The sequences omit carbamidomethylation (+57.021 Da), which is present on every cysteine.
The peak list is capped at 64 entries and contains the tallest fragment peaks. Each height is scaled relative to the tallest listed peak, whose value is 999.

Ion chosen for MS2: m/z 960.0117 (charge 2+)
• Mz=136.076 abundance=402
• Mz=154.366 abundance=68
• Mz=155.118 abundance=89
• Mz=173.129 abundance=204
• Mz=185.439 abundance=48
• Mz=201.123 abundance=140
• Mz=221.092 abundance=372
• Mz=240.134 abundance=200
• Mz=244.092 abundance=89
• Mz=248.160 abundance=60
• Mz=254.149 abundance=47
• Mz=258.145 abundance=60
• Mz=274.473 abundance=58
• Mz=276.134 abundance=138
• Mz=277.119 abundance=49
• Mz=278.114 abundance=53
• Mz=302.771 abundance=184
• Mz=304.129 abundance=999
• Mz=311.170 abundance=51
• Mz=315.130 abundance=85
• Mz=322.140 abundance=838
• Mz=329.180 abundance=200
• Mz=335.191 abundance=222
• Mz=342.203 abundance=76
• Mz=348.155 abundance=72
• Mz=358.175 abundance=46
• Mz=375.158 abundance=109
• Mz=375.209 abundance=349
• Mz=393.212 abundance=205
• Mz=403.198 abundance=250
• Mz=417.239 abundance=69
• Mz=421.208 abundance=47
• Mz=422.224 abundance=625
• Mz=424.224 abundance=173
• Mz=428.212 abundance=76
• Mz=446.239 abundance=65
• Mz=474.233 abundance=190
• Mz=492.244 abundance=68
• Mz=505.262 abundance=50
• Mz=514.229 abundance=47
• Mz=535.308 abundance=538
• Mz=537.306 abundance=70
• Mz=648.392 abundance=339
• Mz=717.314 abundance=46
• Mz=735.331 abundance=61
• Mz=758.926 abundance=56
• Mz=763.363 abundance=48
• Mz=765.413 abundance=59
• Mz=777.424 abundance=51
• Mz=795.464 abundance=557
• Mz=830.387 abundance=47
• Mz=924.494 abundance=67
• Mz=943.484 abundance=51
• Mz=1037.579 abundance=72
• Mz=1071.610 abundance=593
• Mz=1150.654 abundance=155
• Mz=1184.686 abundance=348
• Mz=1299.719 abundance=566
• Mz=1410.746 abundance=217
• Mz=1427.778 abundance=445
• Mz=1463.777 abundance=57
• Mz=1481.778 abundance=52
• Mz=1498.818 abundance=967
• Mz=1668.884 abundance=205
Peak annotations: b3-H2O+ = 304.129, y13+ = 1498.818, b3+ = 322.140, y4+ = 422.224, y9+ = 1071.610, y11+ = 1299.719, y7+ = 795.464, y5+ = 535.308, y12+ = 1427.778, imm Y = 136.076, b2+ = 221.092, y10+ = 1184.686, y6+ = 648.392, b4-H2O+ = 403.198, y3+ = 335.191, y12-NH3+ = 1410.746, a4+ = 393.212, TV-CO internal = 173.129, GTV-H2O internal = 240.134, GTVA internal = 329.180, b5-H2O+ = 474.233, LYF internal = 424.224, TV internal = 201.123, QD internal = 244.092, AQD internal = 315.130, AQDL internal = 428.212, DLL internal = 342.203, LLYF internal = 537.306, b5+ = 492.244, b7+ = 735.331, GTV internal = 258.145, y2+ = 248.160, y13-NH3+ = 1481.778, b9-H2O+ = 943.484, DLLY internal = 505.262, b4+ = 421.208, b7-H2O+ = 717.314
Rank 1: YGTVAQDLLYFLLSSTK, probability 0.99
Modifications: none; Theoretical neutral mass: 1918.0088 Da; Intensity explained: 82%; From protein: GH10454p (Dmel\CG10562, Q961Q8); Residues: 281-297

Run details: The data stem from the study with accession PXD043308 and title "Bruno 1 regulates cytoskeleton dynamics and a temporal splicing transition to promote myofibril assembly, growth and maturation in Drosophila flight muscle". Organism of origin: Drosophila melanogaster. Recorded for this sample: material: flight muscle. Proteins were cut into peptides with trypsin. The peptide ions were fragmented by HCD; the mass spectrometer was Q Exactive HF.